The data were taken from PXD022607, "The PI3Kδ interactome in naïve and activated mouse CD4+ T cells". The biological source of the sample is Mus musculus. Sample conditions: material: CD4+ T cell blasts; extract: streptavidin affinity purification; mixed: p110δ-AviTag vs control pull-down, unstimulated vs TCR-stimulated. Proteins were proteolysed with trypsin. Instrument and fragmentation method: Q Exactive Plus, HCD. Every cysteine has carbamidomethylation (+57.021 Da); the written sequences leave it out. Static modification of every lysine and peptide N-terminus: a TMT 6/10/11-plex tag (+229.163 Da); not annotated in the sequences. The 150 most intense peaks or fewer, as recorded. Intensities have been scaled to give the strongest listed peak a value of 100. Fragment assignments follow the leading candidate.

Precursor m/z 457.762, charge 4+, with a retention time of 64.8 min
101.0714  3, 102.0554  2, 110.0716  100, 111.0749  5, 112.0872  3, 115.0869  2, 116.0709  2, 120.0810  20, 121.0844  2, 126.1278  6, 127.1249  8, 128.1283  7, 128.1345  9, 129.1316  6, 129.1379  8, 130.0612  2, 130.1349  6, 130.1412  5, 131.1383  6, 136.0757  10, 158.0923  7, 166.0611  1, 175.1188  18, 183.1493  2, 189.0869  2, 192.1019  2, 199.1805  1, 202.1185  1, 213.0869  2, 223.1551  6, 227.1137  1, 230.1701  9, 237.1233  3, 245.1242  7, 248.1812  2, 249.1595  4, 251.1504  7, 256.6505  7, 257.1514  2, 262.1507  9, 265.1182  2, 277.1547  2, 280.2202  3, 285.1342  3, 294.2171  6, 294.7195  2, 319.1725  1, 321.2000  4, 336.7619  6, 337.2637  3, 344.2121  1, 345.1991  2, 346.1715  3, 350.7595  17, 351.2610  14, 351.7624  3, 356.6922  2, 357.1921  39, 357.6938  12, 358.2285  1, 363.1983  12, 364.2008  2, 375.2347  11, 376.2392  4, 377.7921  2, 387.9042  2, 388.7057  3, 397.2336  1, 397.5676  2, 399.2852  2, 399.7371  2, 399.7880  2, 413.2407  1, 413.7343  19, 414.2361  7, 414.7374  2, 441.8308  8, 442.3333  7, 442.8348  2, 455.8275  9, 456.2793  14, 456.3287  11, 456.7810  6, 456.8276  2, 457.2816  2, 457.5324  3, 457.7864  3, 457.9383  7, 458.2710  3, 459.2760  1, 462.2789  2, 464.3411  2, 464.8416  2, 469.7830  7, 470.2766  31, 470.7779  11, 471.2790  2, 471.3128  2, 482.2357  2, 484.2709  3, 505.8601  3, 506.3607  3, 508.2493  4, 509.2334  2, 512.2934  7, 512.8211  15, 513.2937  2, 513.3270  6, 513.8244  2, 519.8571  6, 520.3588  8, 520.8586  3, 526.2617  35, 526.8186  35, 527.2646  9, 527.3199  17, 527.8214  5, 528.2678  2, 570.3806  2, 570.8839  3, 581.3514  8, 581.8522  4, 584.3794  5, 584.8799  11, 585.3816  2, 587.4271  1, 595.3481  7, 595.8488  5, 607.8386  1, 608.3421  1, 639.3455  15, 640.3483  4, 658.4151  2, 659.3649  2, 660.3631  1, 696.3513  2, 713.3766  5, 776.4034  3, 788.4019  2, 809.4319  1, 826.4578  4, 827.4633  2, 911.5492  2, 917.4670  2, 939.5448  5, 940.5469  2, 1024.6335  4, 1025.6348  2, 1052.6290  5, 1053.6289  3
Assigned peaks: 175.12 (y1 +R) | 262.15 (y2 +S) | 363.20 (y3 +T) | 526.26 (y4 +Y) | 639.35 (y5 +I) | 776.40 (y6 +H) | 388.71 (y6 2+) | 345.20 (b1 +D) | 251.15 (b2 2+ +R) | 713.38 (b4 +PD) | 357.19 (b4 2+) | 826.46 (b5 +L) | 413.73 (b5 2+) | 939.54 (b6 +I) | 470.28 (b6 2+) | 1052.63 (b7 +L) | 526.82 (b7 2+) | 595.35 (b8 2+ +H) | 397.23 (b8 3+) | 158.09 (y1-NH3) | 245.12 (y2-NH3) | 346.17 (y3-NH3) | 508.25 (y4-H2O) | 509.23 (y4-NH3) | 484.27 (b2-NH3) | 696.35 (b4-NH3) | 809.43 (b5-NH3) | 911.55 (a6) | 1024.63 (a7) | 189.09 (int(TS)) | 213.09 (int(PD)) | 237.12 (int(YT-CO)) | 249.16 (int(IY-CO)) | 265.12 (int(YT)) | 277.15 (int(IY)) | 110.07 (Imm-H) | 112.09 (Imm-R-NH3) | 136.08 (Imm-Y) | 230.17 (tag ion) | 126.13 (tag reporter) | 127.12 (tag reporter) | 128.13 (tag reporter) | 128.13 (tag reporter) | 129.13 (tag reporter) | 129.14 (tag reporter) | 130.13 (tag reporter) | 130.14 (tag reporter) | 131.14 (tag reporter) | 111.07 (Imm-H iso1) | 357.69 (b4 2+ iso1) | 364.20 (y3 iso1) | 397.57 (b8 3+ iso1) | 414.24 (b5 2+ iso1) | 414.74 (b5 2+ iso2) | 470.78 (b6 2+ iso1) | 471.28 (b6 2+ iso2) | 527.26 (y4 iso1) | 527.32 (b7 2+ iso1) | 527.82 (b7 2+ iso2) | 528.27 (y4 iso2) | 595.85 (b8 2+ iso1) | 640.35 (y5 iso1) | 827.46 (b5 iso1) | 940.55 (b6 iso1) | 1025.63 (a7 iso1) | 1053.63 (b7 iso1)
Potential peptides:
* DRPDLILHIYTSR (99%)
Modified residues: only the fixed ones
Formula: C79[13C]4H135N22[15N]O23
Monoisotopic mass: 1827.0206 Da
Share of listed intensity explained: 62%
Backbone bonds with an ion: 11 of 12
Order not fixed by the main ion series: P3-D4